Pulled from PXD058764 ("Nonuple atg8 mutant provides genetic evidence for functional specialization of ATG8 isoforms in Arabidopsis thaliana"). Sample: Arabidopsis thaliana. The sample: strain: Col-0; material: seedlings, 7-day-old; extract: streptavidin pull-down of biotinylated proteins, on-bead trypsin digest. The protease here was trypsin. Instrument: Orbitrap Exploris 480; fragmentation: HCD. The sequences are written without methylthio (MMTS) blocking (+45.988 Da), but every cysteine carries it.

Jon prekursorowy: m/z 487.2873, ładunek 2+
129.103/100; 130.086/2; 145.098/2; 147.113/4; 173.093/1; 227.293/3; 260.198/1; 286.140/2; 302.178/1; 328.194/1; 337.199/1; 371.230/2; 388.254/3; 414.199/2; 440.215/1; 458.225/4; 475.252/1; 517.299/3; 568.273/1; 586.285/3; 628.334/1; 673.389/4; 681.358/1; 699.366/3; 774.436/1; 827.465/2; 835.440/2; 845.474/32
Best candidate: KIEVGGDKK
How sure: more likely than not, 70%
Also possible: none found
What each peak is:
y1-H2O 129.103
y1-NH3 130.086
y1 147.113
internal EVG 286.140
y6²⁺ 302.178
b3 371.230
b7-H2O 681.358
b7 699.366
b8 827.465
y8 845.474